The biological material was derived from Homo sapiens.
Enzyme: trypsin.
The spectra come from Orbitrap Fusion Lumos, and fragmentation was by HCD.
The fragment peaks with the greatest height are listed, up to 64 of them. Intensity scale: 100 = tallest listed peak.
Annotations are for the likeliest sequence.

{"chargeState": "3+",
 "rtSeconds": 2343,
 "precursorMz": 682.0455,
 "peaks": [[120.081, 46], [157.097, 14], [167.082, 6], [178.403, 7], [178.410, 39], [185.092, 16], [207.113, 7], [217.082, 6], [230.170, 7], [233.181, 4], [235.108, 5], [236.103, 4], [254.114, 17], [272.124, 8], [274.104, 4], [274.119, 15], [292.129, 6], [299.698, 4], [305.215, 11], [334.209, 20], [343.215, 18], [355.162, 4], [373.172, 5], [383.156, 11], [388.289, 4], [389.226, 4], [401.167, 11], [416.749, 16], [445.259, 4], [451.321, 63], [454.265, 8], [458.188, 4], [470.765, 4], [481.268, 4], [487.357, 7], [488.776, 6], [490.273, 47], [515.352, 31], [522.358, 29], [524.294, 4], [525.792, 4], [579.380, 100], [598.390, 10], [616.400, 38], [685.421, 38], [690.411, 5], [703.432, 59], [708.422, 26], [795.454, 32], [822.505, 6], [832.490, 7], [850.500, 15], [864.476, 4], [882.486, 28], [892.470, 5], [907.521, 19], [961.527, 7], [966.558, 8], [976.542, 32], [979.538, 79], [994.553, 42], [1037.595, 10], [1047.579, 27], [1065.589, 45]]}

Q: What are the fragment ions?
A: 120.081 is Imm-F, 157.097 is int PS-CO, 167.082 is int PS-H2O, 185.092 is int PS, 207.113 is int SF-CO, 217.082 is int SE, 235.108 is int SF, 254.114 is int PSS-H2O, 272.124 is int PSS, 274.104 is int SEG, 274.119 is int SFG-H2O, 292.129 is int SFG, 305.215 is intact tag, 389.226 is y5-H2O²⁺, 401.167 is int PSSE, 451.321 is y1, 458.188 is int PSSEG, 481.268 is y7-H2O²⁺, 487.357 is a2, 490.273 is y7²⁺, 515.352 is b2, 522.358 is y2, 525.792 is y8²⁺, 579.380 is y3, 598.390 is b3-H2O, 616.400 is b3, 685.421 is b4-H2O, 690.411 is y4-H2O, 703.432 is b4, 708.422 is y4, 795.454 is y5, 822.505 is a5, 832.490 is b5-H2O, 850.500 is b5, 864.476 is y6-H2O, 882.486 is y6, 907.521 is b6, 961.527 is y7-H2O, 966.558 is a7, 976.542 is b7-H2O, 979.538 is y7, 994.553 is b7, 1037.595 is a8, 1047.579 is b8-H2O, 1065.589 is b8

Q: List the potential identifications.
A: (+304.21)-PLTSFGSAPSSEGAK(+304.21), high, 99%

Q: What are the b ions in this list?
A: b2, b3, b4, b5, b6, b7 and b8.

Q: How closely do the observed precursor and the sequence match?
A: Theoretical m/z 682.0451; mass error +0.6 ppm.

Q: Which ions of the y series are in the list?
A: y1, y2, y3, y4, y5, y6, y7 and y8.

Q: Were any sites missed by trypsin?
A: None were missed.